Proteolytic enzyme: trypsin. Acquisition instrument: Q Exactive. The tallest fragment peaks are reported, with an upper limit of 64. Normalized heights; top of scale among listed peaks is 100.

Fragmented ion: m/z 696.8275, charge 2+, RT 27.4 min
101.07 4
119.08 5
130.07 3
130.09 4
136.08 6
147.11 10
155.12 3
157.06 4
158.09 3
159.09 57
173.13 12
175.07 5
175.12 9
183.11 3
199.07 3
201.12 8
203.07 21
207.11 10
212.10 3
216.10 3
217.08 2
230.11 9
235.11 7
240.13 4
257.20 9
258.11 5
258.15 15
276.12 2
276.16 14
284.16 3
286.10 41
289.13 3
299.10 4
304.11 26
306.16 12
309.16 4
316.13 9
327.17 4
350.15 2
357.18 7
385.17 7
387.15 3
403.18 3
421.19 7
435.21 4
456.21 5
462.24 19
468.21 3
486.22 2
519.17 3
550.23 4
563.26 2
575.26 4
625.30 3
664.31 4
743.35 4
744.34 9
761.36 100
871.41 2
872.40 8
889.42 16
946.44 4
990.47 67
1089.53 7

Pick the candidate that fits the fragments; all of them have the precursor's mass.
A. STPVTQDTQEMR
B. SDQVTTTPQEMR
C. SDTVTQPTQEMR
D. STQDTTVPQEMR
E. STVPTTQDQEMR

It's C: SDTVTQPTQEMR. Matched b and y ions: 5 for A, 6 for B, 12 for C, 4 for D and 4 for E.

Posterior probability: 99%
Annotation: Imm-Q (101.07), y1-NH3 (158.09), internal-TV-CO (173.13), a2 (175.07), y1 (175.12), internal-TV-H2O (183.11), internal-DT-H2O (199.07), internal-TV (201.12), b2 (203.07), internal-TQ-H2O (212.10), internal-DT (217.08), internal-TQ (230.11), internal-QE (258.11), a3 (276.12), b3-H2O (286.10), y2-NH3 (289.13), b3 (304.11), y2 (306.16), internal-TQP-H2O (309.16), internal-TQP (327.17), b4-H2O (385.17), b4 (403.18), y3 (435.21), internal-PTQE (456.21), b5-H2O (486.22), y4 (563.26), y5 (664.31), y6-H2O (743.35), y6-NH3 (744.34), y6 (761.36), y7-H2O (871.41), y7-NH3 (872.40), y7 (889.42), y8 (990.47), y9 (1089.53)